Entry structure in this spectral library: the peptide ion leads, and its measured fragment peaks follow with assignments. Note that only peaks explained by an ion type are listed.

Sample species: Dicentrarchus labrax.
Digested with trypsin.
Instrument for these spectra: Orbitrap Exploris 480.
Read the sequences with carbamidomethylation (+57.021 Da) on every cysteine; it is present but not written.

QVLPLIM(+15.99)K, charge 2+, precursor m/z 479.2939
129.102: 0.713 <y1-H2O>;
130.086: 0.279 <y1-NH3>;
147.113: 0.465 <y1>;
183.148: 0.187 <int(LP-CO)>;
200.139: 0.726 <a2>;
210.124: 0.362 <b2-H2O>;
211.108: 0.068 <b2-NH3>;
211.145: 0.208 <int(LP)>;
228.134: 0.336 <b2>;
230.149: 0.145 <y2-CH4SO>;
261.127: 0.060 <int(IM(+15.99))>;
277.188: 0.096 <y5-CH4SO++>;
294.148: 0.473 <y2>;
309.188: 0.578 <y5++>;
323.208: 0.233 <b3-H2O>;
341.219: 0.084 <b3>;
343.235: 0.095 <y3-CH4SO>;
407.228: 0.242 <y3>;
470.290: 0.386 <parent-H2O++>;
520.316: 0.136 <y4>;
533.344: 0.216 <b5-H2O>;
553.370: 0.487 <y5-CH4SO>;
617.369: 1.000 <y5>;
646.430: 0.163 <b6-H2O>;
666.455: 0.222 <y6-CH4SO>;
730.455: 0.344 <y6>
Estimated confidence: high

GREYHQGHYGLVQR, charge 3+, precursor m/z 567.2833
136.076: 0.118 <Imm-Y>;
167.093: 0.152 <int(GH-CO)>;
175.119: 0.344 <y1>;
195.088: 0.112 <int(GH)>;
286.149: 0.083 <y2-NH3>;
322.149: 0.085 <b5++>;
386.181: 0.170 <b6++>;
402.246: 0.084 <y3>;
414.692: 0.174 <b7++>;
436.741: 0.231 <y7++>;
465.250: 0.104 <y8++>;
483.221: 0.360 <b8++>;
506.236: 0.085 <b4>;
515.332: 0.088 <y4>;
520.770: 0.140 <y9-NH3++>;
529.284: 0.089 <y9++>;
561.286: 0.164 <parent-H2O+++>;
561.611: 0.344 <parent-NH3+++>;
564.752: 0.106 <b9++>;
572.352: 0.846 <y5>;
593.264: 0.154 <b10++>;
615.302: 0.129 <a5>;
643.295: 0.483 <b5>;
649.804: 0.115 <b11++>;
735.416: 1.000 <y6>;
771.355: 0.221 <b6>;
828.375: 0.359 <b7>;
929.496: 0.302 <y8>
Estimated confidence: high

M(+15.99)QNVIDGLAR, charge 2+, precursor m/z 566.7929
175.119: 0.431 <y1>;
212.103: 0.161 <b2-CH4SO>;
246.156: 0.117 <y2>;
259.074: 0.162 <b2-NH3>;
276.101: 0.420 <b2>;
326.144: 0.117 <b3-CH4SO>;
390.142: 0.271 <b3>;
416.261: 0.669 <y4>;
461.218: 0.128 <a4>;
489.211: 0.197 <b4>;
531.288: 0.633 <y5>;
558.282: 0.120 <parent-NH3++>;
644.374: 0.947 <y6>;
743.444: 0.520 <y7>;
840.458: 0.123 <y8-NH3>;
857.486: 1.000 <y8>;
968.520: 0.139 <y9-NH3>;
985.542: 0.105 <y9>
Estimated confidence: high